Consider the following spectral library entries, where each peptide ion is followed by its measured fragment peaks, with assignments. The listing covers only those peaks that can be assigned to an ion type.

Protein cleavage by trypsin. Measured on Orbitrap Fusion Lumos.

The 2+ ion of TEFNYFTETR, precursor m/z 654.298
mass=1077.497, height=1000 y8
mass=930.428, height=725 y7
mass=231.096, height=662 b2
mass=203.102, height=659 a2
mass=816.387, height=585 y6
mass=120.081, height=370 immonium F
mass=506.256, height=333 y4
mass=276.166, height=292 y2
mass=136.075, height=259 immonium Y
mass=262.118, height=191 FN internal
mass=1060.476, height=127 y8-NH3
mass=175.119, height=104 y1
mass=913.405, height=95 y7-NH3
mass=405.209, height=77 y3
mass=425.181, height=62 FNY internal
mass=378.167, height=59 b3
mass=213.086, height=55 b2-H2O
Probability: 99%

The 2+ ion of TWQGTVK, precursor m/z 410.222
mass=260.139, height=1000 a2
mass=515.282, height=792 y5-NH3
mass=532.311, height=433 y5
mass=404.249, height=377 y4
mass=147.113, height=348 y1
mass=514.298, height=293 y5-H2O
mass=718.385, height=262 y6
mass=129.102, height=254 y1-H2O
mass=288.133, height=212 b2
mass=159.091, height=206 immonium W
mass=269.124, height=193 QGT-H2O internal
mass=246.181, height=172 y2
mass=130.086, height=155 y1-NH3
mass=287.134, height=106 QGT internal
mass=351.183, height=83 y6-NH3²⁺
mass=101.071, height=75 immonium Q
mass=386.246, height=70 y4-H2O
mass=347.231, height=68 y3
mass=186.087, height=62 QG internal
Probability: 99%